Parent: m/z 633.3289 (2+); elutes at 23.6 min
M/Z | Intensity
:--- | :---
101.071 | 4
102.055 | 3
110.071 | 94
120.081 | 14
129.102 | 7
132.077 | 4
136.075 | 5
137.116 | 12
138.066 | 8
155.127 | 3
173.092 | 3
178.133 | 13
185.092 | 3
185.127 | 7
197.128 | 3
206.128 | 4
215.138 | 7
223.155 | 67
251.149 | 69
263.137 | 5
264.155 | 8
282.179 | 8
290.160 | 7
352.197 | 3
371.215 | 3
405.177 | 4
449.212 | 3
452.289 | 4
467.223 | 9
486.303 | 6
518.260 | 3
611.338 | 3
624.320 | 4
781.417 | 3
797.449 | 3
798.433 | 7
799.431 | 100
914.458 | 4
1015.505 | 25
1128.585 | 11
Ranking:
* HLTDPSYGIPR[+10.0083]	0.99
Mods: a heavy SILAC label on R11
Calculated monoisotopic mass: 1264.6440 Da
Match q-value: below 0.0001
Order not shown by the fragments: P5-Y7, G8-I9
Ion assignments: 185.13 is y1; 282.18 is y2; 452.29 is y4; 799.43 is y7; 914.46 is y8; 1015.51 is y9; 1128.59 is y10; 251.15 is b2; 352.20 is b3; 467.22 is b4; 781.42 is y7-H2O; 449.21 is b4-H2O; 223.16 is a2; 624.32 is precursor-H2O 2+; 185.09 is internal PS; 197.13 is internal LT-H2O; 215.14 is internal LT; 405.18 is internal PSYG; 518.26 is internal PSYGI; 110.07 is imm. H; 136.08 is imm. Y

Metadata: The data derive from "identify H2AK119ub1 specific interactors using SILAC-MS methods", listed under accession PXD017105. Material from Homo sapiens was analysed. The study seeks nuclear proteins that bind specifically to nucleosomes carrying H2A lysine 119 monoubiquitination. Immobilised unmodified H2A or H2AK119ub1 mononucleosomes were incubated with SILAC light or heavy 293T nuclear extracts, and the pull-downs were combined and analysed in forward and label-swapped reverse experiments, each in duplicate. Sample conditions: strain: HEK293T; material: nuclear extract pull-down; extract: mononucleosome pull-down, in-gel digest; bait: H2AK119ub1 mononucleosome and unmodified H2A mononucleosome mixed. Enzyme: trypsin. Spectra were acquired by HCD fragmentation; the instrument was Q Exactive.